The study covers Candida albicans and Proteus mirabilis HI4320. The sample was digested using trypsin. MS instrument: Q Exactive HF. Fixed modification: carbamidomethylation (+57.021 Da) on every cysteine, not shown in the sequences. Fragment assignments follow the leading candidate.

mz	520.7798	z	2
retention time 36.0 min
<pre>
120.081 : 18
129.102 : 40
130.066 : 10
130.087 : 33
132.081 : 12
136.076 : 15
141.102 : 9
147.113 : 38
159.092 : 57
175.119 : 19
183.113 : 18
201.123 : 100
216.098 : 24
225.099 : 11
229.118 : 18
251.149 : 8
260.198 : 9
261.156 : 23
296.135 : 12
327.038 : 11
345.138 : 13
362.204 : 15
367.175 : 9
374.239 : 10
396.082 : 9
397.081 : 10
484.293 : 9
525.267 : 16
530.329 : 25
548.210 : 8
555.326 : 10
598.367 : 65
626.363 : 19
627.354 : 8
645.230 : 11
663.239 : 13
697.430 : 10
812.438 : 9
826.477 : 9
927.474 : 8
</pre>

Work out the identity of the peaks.
147.113 [y1+]; 260.198 [y2+]; 484.293 [y4+]; 555.326 [y5+]; 626.363 [y6+]; 812.438 [y7+]; 927.474 [y8+]; 229.118 [b2+]; 129.102 [y1-H2O+]; 130.087 [y1-NH3+]; 201.123 [a2+]; 225.099 [SH internal]; 251.149 [HI internal]; 296.135 [ASH internal]; 367.175 [AASH internal]; 159.092 [imm(W)]

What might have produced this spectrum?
{"IDWAASHIK": "99%"}

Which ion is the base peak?
m/z 201.123 is due to a2+, that is, the first 2 residues (ID), charge 1+, minus CO.

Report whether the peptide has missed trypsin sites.
It has none.

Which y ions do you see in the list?
y1, y2, y4, y5, y6, y7 and y8.

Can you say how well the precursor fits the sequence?
Error 0.0 ppm vs. calculated m/z 520.7798.